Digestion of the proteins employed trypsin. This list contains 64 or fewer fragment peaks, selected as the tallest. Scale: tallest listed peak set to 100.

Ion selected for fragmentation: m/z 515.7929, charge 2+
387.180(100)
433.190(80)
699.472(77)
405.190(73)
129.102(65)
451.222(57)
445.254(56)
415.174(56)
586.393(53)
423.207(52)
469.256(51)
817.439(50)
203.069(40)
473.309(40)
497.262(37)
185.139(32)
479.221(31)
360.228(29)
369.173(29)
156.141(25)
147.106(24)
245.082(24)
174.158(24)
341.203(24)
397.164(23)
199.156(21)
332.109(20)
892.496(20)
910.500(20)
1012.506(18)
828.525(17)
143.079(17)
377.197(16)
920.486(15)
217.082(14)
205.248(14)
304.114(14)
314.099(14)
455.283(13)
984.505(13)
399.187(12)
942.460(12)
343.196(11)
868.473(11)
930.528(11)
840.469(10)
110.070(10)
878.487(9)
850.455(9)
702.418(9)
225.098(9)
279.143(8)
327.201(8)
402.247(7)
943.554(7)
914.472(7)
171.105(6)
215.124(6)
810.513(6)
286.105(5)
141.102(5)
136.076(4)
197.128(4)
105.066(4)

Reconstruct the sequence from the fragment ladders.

Charge 2+ and m/z 515.7929 put the neutral mass of the precursor at 1029.571 Da.

y ladder, starting at 19.018 for water plus a proton, read from the C-terminus:
y? 360.228: +341.210 = a gap (residues unknown)
y? 473.309: +113.081 = L/I
y? 586.393: +113.084 = L/I
y? 699.472: +113.079 = L/I
y? 828.525: +129.053 = E
y? 943.554: +115.029 = a gap consistent with D
MH+ exceeds the last y ion by 87.02, corresponding to S

b ions, from the N-terminus, starting at a proton (1.007):
b2 203.069: +202.062 = a gap that fits A + M, or C + V, or D + S (order open)
b3 332.109: +129.040 = E

That gives S<115.029>ELLL<341.210>; these steps do not settle the rest. L = Leu or Ile.

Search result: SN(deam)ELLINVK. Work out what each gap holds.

- N(deam): calculated 115.027, observed 115.029
- NVK: calculated 341.206, observed 341.210
Its calculated mass is 1029.571 Da, and the precursor gives 1029.571.

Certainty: 0.99
Marked peaks:
360.228 → y(3)
473.309 → y(4)
586.393 → y(5)
699.472 → y(6)
828.525 → y(7)
943.554 → y(8)
203.069 → b(2)
332.109 → b(3)
129.102 → y(1)-H2O
343.196 → y(3)-NH3
810.513 → y(7)-H2O
314.099 → b(3)-H2O
304.114 → a(3)